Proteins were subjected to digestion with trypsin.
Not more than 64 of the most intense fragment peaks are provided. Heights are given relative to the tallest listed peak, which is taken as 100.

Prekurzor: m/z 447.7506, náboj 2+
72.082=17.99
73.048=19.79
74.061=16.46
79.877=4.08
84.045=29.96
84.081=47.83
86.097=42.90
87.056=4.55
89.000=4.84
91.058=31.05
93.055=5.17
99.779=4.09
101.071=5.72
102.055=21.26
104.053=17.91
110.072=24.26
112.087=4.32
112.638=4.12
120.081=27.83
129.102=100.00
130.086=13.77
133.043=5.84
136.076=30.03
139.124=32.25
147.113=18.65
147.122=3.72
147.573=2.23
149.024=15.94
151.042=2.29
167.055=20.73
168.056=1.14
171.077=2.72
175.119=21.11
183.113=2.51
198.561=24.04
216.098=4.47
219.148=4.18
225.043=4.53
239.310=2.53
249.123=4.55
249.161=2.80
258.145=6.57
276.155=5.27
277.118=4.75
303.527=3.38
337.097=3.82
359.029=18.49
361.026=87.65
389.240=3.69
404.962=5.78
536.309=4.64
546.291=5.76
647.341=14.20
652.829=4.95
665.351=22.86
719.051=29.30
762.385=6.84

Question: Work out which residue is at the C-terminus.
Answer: Lysine, K.

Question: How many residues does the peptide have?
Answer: Length: 7 residues.

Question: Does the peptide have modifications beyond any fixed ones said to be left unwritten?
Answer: No reportable modification.

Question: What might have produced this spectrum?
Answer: TKEFLEK (98%)

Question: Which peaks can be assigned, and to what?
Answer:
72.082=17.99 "unknown"
73.048=19.79 "unknown"
74.061=16.46 "a1"
79.877=4.08 "unknown"
84.045=29.96 "immonium E-H2O"
84.081=47.83 "immonium K-NH3"
86.097=42.90 "immonium L/I"
87.056=4.55 "unknown"
89.000=4.84 "unknown"
91.058=31.05 "unknown"
93.055=5.17 "unknown"
99.779=4.09 "unknown"
101.071=5.72 "unknown"
102.055=21.26 "immonium E"
104.053=17.91 "unknown"
110.072=24.26 "unknown"
112.087=4.32 "unknown"
112.638=4.12 "unknown"
120.081=27.83 "immonium F"
129.102=100.00 "y1-H2O"
130.086=13.77 "y1-NH3"
133.043=5.84 "unknown"
136.076=30.03 "unknown"
139.124=32.25 "unknown"
147.113=18.65 "y1"
147.122=3.72 "unknown"
147.573=2.23 "unknown"
149.024=15.94 "unknown"
151.042=2.29 "unknown"
167.055=20.73 "unknown"
168.056=1.14 "unknown"
171.077=2.72 "unknown"
175.119=21.11 "unknown"
183.113=2.51 "unknown"
198.561=24.04 "unknown"
216.098=4.47 "unknown"
219.148=4.18 "unknown"
225.043=4.53 "unknown"
239.310=2.53 "unknown"
249.123=4.55 "unknown"
249.161=2.80 "unknown"
258.145=6.57 "y2-H2O"
276.155=5.27 "y2"
277.118=4.75 "unknown"
303.527=3.38 "unknown"
337.097=3.82 "unknown"
359.029=18.49 "unknown"
361.026=87.65 "unknown"
389.240=3.69 "y3"
404.962=5.78 "unknown"
536.309=4.64 "y4"
546.291=5.76 "unknown"
647.341=14.20 "y5-H2O"
652.829=4.95 "unknown"
665.351=22.86 "y5"
719.051=29.30 "unknown"
762.385=6.84 "unknown"

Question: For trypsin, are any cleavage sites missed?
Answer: 1 (after K2).